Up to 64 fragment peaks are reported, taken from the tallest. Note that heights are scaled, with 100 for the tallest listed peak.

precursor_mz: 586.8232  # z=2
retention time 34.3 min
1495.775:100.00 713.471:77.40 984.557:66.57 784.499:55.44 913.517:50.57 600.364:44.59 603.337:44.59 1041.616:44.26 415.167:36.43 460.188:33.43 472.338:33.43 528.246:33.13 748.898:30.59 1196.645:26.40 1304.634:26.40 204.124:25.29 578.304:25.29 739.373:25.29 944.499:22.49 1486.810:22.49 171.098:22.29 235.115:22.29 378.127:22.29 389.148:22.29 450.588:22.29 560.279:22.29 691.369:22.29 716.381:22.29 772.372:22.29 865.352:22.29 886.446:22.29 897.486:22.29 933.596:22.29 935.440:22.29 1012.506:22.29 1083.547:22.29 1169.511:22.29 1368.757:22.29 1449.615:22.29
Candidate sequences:
1. MGAEAIQALLR	99%
Chemical formula: C50H89N15O15S
Calculated mass: 1171.6383 Da
Mass error: -5.5 ppm
Backbone bonds with an ion: 8 of 10
Protein: DNA-directed RNA polymerase subunit beta' (rpoC, A6TGP1)
Position in protein: 180-190
Neutral mass: 1171.632 Da
Order not fixed by the main ion series: L9-R11
Identified fragments: 389.148: b4, 460.188: b5, 472.338: y4, 578.304: prec-NH3 2+, 600.364: y5, 713.471: y6, 772.372: b8, 784.499: y7, 913.517: y8, 984.557: y9, 1041.616: y10

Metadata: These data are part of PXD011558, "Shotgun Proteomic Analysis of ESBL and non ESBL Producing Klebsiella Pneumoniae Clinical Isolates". Sample origin: Klebsiella pneumoniae subsp. pneumoniae KP5-1. Proteins reduced with DTT, alkylated with iodoacetamide and digested overnight with trypsin at 37°C; analysed by shotgun LC-MS/MS on a TripleTOF 5600. Digestion enzyme: trypsin. The instrument used was TripleTOF 5600.